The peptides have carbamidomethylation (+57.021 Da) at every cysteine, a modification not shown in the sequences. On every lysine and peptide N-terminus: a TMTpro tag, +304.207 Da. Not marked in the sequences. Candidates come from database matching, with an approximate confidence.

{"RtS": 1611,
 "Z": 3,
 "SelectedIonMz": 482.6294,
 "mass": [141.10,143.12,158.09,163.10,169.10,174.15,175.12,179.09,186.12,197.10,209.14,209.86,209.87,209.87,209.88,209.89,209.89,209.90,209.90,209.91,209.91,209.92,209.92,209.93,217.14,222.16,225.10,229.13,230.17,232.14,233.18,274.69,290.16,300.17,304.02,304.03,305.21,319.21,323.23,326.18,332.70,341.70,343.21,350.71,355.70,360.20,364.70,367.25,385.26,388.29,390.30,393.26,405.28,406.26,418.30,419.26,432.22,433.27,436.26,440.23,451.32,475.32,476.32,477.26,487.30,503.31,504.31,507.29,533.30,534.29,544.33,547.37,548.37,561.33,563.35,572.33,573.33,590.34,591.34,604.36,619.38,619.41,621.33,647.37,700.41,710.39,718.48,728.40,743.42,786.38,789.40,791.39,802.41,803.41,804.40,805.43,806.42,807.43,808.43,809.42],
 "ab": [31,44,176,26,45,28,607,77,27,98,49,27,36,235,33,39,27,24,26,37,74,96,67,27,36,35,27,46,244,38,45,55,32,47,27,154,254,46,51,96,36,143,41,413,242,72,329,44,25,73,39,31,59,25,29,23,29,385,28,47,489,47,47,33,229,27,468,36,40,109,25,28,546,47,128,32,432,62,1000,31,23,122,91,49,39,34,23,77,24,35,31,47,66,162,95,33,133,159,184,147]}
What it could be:
#1 QASHVAPK	0.99
Calculated monoisotopic mass: 1444.8647 Da; Error: +1.1 ppm; Bonds covered: 7 of 7; Protein: Ceruloplasmin (Cp, P13635); Residues: 499-506; Protein's organism: Rattus norvegicus; Residues the ladder does not order: none
Marked peaks:
451.32 → y1
548.37 → y2
274.69 → y2²⁺
619.41 → y3
718.48 → y4
433.27 → b1
504.31 → b2
591.34 → b3
728.40 → b4
364.70 → b4²⁺
573.33 → b3-H2O
710.39 → b4-H2O
355.70 → b4-H2O²⁺
405.28 → a1
476.32 → a2
563.35 → a3
700.41 → a4
141.10 → int AP-CO
169.10 → int AP
197.10 → int SH-CO
225.10 → int SH
305.21 → tag ion

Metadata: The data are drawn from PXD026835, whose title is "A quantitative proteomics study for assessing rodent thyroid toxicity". The specimen is from Rattus norvegicus. Sample details: strain: Wistar (RjHan:WI), male; material: liver; fraction: 1. Cleaved with trypsin. Instrument = Q Exactive HF; fragmentation = HCD.